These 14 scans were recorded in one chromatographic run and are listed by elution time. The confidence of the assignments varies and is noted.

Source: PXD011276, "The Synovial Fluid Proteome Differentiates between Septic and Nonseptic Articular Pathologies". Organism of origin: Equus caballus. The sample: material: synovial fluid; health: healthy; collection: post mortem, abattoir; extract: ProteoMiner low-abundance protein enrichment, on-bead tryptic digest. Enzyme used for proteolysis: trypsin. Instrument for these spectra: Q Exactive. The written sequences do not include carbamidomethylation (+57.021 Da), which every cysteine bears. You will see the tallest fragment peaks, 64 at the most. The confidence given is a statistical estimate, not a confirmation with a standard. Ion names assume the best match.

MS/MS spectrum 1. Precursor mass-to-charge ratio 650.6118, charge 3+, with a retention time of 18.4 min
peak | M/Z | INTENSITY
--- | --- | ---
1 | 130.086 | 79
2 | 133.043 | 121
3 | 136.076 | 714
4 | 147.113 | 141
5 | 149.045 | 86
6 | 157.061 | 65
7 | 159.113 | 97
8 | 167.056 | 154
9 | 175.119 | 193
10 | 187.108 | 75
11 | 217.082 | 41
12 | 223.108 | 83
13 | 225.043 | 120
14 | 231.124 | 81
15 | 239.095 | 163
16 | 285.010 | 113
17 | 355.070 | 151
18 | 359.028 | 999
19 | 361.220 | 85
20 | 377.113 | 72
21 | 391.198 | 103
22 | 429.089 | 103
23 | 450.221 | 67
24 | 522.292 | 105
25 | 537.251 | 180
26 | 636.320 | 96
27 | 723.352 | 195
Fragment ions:
- imm Y, 136.076
- y7, 723.352
- y5, 537.251
- y1, 147.113
- imm C(cam), 133.043
- y6, 636.320
- y1-NH3, 130.086
- y4, 450.221
- a2, 217.082
Assignment: EDKHYGCSSYSVSSSEK, very likely, 90%
Order not shown by the fragments: E1-Y10, S14-E16

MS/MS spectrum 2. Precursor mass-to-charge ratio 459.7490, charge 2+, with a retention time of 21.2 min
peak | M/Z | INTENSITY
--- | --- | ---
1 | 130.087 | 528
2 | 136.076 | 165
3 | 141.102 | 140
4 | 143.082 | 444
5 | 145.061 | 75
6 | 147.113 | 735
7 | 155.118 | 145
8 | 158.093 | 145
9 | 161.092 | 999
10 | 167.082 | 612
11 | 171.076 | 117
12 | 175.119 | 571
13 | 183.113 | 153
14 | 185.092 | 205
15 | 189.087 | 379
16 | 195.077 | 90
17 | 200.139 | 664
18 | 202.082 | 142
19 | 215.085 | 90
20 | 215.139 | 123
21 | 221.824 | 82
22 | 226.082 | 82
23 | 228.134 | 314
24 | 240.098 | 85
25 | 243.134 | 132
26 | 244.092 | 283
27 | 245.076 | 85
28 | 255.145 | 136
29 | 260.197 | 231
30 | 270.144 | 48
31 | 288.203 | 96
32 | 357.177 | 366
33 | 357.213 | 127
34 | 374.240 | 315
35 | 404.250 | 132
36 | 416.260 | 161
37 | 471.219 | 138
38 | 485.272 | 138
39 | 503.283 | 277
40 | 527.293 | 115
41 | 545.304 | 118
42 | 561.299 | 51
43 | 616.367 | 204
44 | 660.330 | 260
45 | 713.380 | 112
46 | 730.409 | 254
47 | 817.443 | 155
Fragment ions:
- a2, 161.092
- y1, 147.113
- int. NL-CO, 200.139
- y1-NH3, 130.087
- b2, 189.087
- int. NLE, 357.177
- y3, 374.240
- int. NL, 228.134
- int. EN, 244.092
- y4, 503.283
- y6, 730.409
- y2, 260.197
- y5, 616.367
- y7, 817.443
- int. SN, 202.082
- int. NLEN, 471.219
- y4-H2O, 485.272
- int. LE, 243.134
- y3-NH3, 357.213
- int. LE-CO, 215.139
- b2-H2O, 171.076
- y6-NH3, 713.380
- int. EN-H2O, 226.082
Assignment: TSNLENIK, near certain, 99%
Order not shown by the fragments: none

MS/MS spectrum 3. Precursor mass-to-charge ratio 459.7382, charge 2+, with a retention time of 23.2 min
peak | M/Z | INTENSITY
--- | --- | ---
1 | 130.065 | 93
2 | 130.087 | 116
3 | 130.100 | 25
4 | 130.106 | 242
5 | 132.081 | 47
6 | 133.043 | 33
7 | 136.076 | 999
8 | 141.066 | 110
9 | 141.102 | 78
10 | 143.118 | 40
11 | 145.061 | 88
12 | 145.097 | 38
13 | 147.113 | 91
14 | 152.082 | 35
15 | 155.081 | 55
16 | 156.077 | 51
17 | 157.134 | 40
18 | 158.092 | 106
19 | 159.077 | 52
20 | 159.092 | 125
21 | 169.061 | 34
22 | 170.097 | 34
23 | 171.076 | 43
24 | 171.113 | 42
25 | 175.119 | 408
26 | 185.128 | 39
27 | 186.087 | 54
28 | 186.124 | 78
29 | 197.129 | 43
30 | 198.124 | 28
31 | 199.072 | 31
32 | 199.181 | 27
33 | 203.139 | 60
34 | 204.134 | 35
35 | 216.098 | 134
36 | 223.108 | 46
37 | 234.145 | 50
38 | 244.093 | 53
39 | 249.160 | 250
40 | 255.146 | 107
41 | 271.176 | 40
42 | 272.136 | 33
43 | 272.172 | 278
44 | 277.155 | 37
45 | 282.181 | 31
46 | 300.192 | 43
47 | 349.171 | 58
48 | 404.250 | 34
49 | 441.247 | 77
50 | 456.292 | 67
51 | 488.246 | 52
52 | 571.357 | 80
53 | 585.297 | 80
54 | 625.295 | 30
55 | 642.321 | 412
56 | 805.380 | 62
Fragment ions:
- imm Y, 136.076
- y6, 642.321
- y1, 175.119
- y2, 272.172
- a2, 249.160
- y2-NH3, 255.146
- y1-NH3, 158.092
- y5, 585.297
- y7, 805.380
- int. GP, 155.081
- y4, 488.246
- b2, 277.155
- y6-NH3, 625.295
Assignment: LYGPSEPR, near certain, 99%
Order not shown by the fragments: S5-E6

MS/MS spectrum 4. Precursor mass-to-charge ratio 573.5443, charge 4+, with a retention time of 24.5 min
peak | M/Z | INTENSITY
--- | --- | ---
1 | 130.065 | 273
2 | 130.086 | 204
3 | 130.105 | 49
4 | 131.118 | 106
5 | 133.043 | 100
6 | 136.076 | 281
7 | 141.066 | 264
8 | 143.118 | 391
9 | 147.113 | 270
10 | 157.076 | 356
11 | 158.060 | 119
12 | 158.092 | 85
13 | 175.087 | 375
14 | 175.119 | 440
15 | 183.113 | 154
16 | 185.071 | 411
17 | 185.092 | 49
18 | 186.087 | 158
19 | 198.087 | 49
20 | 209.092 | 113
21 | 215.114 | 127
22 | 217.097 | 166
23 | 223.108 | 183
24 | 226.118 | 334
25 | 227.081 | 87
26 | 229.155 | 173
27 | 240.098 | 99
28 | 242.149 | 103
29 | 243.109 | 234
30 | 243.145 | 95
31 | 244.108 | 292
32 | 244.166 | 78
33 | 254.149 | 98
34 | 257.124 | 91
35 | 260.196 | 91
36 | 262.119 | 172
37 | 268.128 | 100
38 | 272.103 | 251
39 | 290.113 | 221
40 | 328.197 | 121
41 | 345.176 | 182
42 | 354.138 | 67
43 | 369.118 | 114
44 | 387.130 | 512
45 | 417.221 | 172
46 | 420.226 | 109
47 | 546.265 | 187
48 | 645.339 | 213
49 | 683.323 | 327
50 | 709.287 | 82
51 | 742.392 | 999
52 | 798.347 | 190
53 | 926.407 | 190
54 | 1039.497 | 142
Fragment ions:
- y1, 175.119
- y5, 683.323
- b4, 243.109
- y7, 926.407
- y6, 798.347
- y4, 546.265
- y3, 417.221
- b3, 186.087
- y8, 1039.497
- a4, 215.114
- a3, 158.092
Assignment: GGAGIQQNKPSTLLQDHENQR, very likely, 90%
Order not shown by the fragments: G1-A3, I5-L13, N19-Q20

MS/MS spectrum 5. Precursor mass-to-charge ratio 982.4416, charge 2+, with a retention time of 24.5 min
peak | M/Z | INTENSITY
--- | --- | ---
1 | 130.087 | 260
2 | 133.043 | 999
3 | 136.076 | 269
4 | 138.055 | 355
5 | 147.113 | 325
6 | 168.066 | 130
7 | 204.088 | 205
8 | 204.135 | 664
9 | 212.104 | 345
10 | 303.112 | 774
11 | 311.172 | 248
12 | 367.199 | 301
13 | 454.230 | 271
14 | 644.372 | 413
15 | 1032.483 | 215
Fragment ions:
- imm C(cam), 133.043
- b3, 303.112
- y2, 204.135
- y1, 147.113
- y3, 367.199
- y4, 454.230
- imm Y, 136.076
- y1-NH3, 130.087
- y9, 1032.483
Assignment: AACVCQELHNQQASYGK, very likely, 90%
Order not shown by the fragments: A1-C3, V4-L8, H9-A13

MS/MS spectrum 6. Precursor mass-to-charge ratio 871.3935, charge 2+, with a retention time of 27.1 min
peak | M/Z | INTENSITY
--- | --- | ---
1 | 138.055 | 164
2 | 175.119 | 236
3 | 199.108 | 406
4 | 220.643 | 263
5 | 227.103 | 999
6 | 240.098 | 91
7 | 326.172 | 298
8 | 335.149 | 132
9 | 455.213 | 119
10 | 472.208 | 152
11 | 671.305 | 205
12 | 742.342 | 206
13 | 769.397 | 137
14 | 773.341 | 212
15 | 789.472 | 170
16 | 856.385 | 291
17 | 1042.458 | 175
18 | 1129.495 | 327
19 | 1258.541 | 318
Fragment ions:
- int. PE, 227.103
- int. TP, 199.108
- y9, 1129.495
- y10, 1258.541
- int. PEV, 326.172
- y7, 856.385
- y1, 175.119
- y6, 742.342
- y5, 671.305
- y8, 1042.458
- y3, 472.208
- y2, 335.149
- int. PEVE, 455.213
Assignment: GTPEVESWNAAQHCR, near certain, 99%
Order not shown by the fragments: G1-V5, A11-Q12

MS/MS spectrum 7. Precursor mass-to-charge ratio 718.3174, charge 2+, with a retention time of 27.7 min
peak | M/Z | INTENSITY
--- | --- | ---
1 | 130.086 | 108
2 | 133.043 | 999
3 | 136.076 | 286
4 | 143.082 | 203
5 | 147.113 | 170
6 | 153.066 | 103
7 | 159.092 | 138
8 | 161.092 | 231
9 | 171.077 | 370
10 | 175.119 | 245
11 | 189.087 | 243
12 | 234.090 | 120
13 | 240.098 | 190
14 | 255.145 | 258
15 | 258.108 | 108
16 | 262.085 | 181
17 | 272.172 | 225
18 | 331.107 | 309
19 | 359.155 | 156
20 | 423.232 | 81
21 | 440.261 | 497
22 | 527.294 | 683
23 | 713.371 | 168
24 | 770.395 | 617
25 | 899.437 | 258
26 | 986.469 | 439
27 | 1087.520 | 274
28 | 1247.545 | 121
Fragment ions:
- imm C(cam), 133.043
- y5, 527.294
- y7, 770.395
- y4, 440.261
- y9, 986.469
- b2-H2O, 171.077
- b3-H2O, 331.107
- y10, 1087.520
- y8, 899.437
- y2-NH3, 255.145
- y1, 175.119
- b2, 189.087
- a2, 161.092
- y2, 272.172
- int. TC, 262.085
- y6, 713.371
- imm W, 159.092
- y11, 1247.545
- int. TC-CO, 234.090
- y4-NH3, 423.232
Assignment: STCTSEGWSPAPR, near certain, 99%
Order not shown by the fragments: S1-T2, P10-A11

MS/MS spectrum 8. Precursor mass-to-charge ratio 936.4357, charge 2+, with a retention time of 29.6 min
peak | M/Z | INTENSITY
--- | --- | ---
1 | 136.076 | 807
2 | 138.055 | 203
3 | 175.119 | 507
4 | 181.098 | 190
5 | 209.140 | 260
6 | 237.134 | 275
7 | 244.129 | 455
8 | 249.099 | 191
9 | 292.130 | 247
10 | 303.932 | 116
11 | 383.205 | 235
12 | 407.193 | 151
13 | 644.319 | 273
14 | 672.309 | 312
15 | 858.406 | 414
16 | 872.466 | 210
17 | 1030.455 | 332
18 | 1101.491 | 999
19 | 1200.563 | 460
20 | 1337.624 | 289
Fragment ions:
- y11, 1101.491
- imm Y, 136.076
- y1, 175.119
- y12, 1200.563
- b3, 244.129
- y8, 858.406
- y10, 1030.455
- b6, 672.309
- y13, 1337.624
- int. HV, 237.134
- a6, 644.319
- int. HV-CO, 209.140
- int. YQ, 292.130
- b4, 407.193
Assignment: SGVYQHVAGDMMGGHAVR, very likely, 90%
Order not shown by the fragments: S1-V3, G9-D10, M11-V17

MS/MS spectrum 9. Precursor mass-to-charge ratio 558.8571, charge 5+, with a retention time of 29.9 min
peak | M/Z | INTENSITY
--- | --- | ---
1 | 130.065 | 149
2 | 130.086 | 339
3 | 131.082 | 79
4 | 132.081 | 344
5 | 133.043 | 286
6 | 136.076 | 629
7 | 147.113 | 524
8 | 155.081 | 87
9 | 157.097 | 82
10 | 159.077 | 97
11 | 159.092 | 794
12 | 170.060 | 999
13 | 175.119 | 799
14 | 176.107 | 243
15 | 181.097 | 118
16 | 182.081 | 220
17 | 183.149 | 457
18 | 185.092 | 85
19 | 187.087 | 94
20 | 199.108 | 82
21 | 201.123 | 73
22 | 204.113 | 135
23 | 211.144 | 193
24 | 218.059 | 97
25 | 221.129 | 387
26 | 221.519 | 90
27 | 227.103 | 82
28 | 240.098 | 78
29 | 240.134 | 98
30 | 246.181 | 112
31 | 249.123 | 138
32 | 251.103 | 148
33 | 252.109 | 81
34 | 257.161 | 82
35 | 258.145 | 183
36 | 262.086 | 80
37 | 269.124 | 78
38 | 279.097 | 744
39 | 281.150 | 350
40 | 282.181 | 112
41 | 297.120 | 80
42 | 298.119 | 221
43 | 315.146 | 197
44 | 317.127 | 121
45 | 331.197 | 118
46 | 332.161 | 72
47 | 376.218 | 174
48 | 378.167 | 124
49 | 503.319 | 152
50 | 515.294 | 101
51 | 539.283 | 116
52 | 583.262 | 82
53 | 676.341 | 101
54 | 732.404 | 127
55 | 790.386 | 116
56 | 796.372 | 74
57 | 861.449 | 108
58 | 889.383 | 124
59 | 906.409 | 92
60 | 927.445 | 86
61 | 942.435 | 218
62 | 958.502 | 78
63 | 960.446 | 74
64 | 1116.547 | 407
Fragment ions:
- imm W, 159.092
- imm Y, 136.076
- y1, 147.113
- y1-NH3, 130.086
- imm C(cam), 133.043
- b2-NH3, 298.119
- b2, 315.146
- y2-NH3, 258.145
- y3, 376.218
- int. CGV, 317.127
- y6, 790.386
- y4, 539.283
- y5, 676.341
- y7, 927.445
- y2-H2O, 257.161
- b5-H2O, 583.262
Assignment: WQQGTTFTCGVM[+15.9949]HEALHNHYTQK, very likely, 90%
Order not shown by the fragments: W1-Q2, Q3-L16, T21-Q22

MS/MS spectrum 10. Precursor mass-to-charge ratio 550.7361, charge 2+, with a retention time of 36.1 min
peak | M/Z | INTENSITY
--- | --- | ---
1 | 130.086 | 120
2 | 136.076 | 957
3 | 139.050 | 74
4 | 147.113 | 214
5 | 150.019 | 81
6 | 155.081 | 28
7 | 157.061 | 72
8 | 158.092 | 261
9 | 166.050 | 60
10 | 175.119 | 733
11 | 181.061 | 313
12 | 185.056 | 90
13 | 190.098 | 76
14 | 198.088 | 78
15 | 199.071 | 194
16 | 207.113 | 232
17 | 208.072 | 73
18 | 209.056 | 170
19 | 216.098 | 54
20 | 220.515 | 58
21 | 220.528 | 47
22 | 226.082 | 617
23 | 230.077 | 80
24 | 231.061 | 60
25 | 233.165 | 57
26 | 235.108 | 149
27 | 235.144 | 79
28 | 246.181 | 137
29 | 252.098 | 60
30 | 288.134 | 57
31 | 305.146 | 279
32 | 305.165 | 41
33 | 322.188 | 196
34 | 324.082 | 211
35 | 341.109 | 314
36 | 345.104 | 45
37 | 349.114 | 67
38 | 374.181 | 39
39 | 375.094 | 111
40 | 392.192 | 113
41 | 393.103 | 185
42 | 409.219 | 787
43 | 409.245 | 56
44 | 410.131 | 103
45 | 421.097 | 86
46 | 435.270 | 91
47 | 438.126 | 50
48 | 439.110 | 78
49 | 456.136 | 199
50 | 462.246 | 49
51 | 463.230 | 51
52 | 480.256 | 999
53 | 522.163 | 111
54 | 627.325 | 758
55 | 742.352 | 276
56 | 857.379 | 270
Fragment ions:
- y4, 480.256
- y3, 409.219
- y5, 627.325
- y1, 175.119
- b2-H2O, 226.082
- b3-H2O, 341.109
- y6, 742.352
- y7, 857.379
- y1-NH3, 158.092
- int. SF-CO, 207.113
- b4-H2O, 456.136
- y2, 322.188
- int. SF, 235.108
- y3-NH3, 392.192
- int. ND, 230.077
- int. DD, 231.061
- a2, 216.098
- y4-NH3, 463.230
- y4-H2O, 462.246
- int. NDD, 345.104
- y2-NH3, 305.165
Assignment: ENDDFASFR, near certain, 99%
Order not shown by the fragments: E1-N2

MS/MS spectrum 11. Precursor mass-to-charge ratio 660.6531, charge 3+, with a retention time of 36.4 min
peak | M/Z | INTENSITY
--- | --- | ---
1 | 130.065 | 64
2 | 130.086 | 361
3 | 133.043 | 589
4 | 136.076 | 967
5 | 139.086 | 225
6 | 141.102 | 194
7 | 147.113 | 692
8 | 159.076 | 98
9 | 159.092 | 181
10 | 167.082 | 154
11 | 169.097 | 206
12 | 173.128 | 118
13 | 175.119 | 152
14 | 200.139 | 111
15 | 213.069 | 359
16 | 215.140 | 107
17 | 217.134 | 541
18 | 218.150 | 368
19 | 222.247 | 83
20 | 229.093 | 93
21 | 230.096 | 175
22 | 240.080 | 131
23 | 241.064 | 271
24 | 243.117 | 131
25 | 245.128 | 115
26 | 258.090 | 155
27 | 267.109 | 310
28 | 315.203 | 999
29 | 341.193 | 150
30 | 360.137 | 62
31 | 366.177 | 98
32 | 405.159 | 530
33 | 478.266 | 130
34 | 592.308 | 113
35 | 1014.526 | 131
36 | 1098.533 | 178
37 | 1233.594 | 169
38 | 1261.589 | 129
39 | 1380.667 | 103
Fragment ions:
- y3, 315.203
- imm Y, 136.076
- y1, 147.113
- a1, 133.043
- int. PF-CO, 217.134
- b3, 405.159
- y2, 218.150
- y1-NH3, 130.086
- int. PA, 169.097
- int. PA-CO, 141.102
- a2, 230.096
- b2, 258.090
- int. PSR, 341.193
- b2-H2O, 240.080
- y4, 478.266
- int. PF, 245.128
- y5, 592.308
- y2-H2O, 200.139
Assignment: CPFPSRPENGFVNYPAK, very likely, 90%
Order not shown by the fragments: C1-P2, P4-V12

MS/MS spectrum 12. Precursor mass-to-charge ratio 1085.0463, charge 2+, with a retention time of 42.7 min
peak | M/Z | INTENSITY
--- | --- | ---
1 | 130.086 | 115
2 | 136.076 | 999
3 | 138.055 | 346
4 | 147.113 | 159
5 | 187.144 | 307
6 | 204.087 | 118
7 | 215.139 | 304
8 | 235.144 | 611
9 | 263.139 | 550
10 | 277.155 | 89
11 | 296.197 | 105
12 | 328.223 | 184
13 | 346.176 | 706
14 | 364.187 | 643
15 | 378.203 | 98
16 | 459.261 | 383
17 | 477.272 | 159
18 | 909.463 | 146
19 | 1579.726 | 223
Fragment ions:
- imm Y, 136.076
- b3-H2O, 346.176
- b3, 364.187
- a2, 235.144
- b2, 263.139
- b4-H2O, 459.261
- int. TL-CO, 187.144
- int. TL, 215.139
- y13, 1579.726
- int. TLI, 328.223
- b4, 477.272
- y1, 147.113
- y8, 909.463
- y1-NH3, 130.086
- int. IYT, 378.203
- int. IY, 277.155
Assignment: YVTLIYTNYEAGKEDYVK, very likely, 90%
Order not shown by the fragments: Y1-V2, Y6-E10, A11-V17

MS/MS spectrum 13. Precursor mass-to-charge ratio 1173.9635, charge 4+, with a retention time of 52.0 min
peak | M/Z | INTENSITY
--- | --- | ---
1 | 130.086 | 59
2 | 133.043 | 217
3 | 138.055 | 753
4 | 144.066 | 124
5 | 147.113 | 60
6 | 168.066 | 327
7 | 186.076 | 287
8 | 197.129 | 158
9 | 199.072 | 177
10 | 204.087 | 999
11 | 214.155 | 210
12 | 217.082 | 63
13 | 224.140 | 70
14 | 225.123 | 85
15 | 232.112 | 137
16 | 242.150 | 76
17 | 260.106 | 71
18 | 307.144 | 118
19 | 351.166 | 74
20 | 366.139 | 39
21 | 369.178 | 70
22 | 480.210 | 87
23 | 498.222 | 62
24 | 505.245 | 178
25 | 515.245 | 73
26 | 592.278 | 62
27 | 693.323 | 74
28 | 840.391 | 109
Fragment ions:
- imm C(cam), 133.043
- a2, 214.155
- y4, 505.245
- y2, 307.144
- y7, 840.391
- b2-NH3, 225.123
- b2, 242.150
- y6, 693.323
- b5, 515.245
- b2-H2O, 224.140
- b4-NH3, 369.178
- y5, 592.278
- b5-NH3, 498.222
- y1, 147.113
- y1-NH3, 130.086
Assignment: QLGSECVCMSPEEDCSHYSEDLCVFDTDSDHYFTSPTCK, toss-up, 60%

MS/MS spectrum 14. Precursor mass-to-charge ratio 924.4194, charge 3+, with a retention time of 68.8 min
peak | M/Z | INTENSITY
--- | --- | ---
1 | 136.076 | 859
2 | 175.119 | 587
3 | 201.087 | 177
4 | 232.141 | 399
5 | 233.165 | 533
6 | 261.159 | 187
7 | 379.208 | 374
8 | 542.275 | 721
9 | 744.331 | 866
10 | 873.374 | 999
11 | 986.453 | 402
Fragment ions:
- y7, 873.374
- y6, 744.331
- imm Y, 136.076
- y4, 542.275
- y1, 175.119
- a2, 233.165
- y8, 986.453
- y2, 232.141
- y3, 379.208
- b2, 261.159
- int. AE, 201.087
Assignment: FIDNTLYFVAENDENLESDYFGR, very likely, 90%
Order not shown by the fragments: F1-I2, D3-N15, S18-D19